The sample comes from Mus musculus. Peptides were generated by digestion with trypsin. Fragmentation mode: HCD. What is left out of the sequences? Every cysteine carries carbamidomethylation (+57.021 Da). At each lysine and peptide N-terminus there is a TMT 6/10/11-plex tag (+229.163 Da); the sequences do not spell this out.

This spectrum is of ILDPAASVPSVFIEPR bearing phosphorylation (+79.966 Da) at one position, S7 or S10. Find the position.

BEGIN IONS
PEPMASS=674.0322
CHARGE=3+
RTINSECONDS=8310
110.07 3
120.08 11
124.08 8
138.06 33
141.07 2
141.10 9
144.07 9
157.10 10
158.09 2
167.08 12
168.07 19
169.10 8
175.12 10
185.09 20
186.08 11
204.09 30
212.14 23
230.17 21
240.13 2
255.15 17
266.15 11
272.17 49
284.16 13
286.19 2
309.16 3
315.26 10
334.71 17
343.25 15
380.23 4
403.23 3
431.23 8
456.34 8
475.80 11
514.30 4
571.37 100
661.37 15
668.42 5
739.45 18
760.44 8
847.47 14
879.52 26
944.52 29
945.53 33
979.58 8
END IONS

With the modification at S7, the peptide reads ILDPAAS[Phospho]VPSVFIEPR. The assignment to S7 agrees with y7 at 847.47 and y8 at 944.52, while the assignment to S10 does not.

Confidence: 0.99
Peaks accounted for:
120.08	immonium F
141.10	PA-28 internal
157.10	PS-28 internal
158.09	y1-17
167.08	PS-18 internal
169.10	PA internal
175.12	y1
185.09	PS internal
230.17	tag ion
240.13	PAA internal
255.15	y2-17
266.15	VPS-18 internal
272.17	y2
284.16	VPS internal
315.26	a1
343.25	b1
431.23	PSVF internal
456.34	b2
514.30	y4
571.37	b3
661.37	y5
668.42	b4
739.45	b5
760.44	y6
847.47	y7
879.52	b7-98
944.52	y8
945.53	y8 M+1